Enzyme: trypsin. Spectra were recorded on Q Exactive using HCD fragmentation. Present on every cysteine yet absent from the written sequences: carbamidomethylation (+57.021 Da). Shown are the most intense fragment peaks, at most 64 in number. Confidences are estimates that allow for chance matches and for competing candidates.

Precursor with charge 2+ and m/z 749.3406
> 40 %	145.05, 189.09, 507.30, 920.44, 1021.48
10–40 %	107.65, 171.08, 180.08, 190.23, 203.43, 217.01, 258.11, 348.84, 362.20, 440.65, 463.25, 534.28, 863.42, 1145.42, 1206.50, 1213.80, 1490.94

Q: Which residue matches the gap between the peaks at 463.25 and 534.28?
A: The difference is 71.03, which corresponds to alanine (A), residue mass 71.04.

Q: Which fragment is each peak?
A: b2-18 171.08; b2 189.09; b3-18 258.11; y3 362.20; y4 463.25; y5 534.28; y8 863.42; y9 920.44; y10 1021.48; b13-17 1206.50

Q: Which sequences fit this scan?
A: STSSNTGSQNATSQK
Certainty: 0.99

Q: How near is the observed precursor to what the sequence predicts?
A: The m/z calculates to 749.3424, so the error is -2.4 ppm.

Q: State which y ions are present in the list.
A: y3, y4, y5, y8, y9 and y10.

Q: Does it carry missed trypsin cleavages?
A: None present.

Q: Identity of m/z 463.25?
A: Ion y4 is the peak at m/z 463.25: the last 4 residues (TSQK), charge 1+.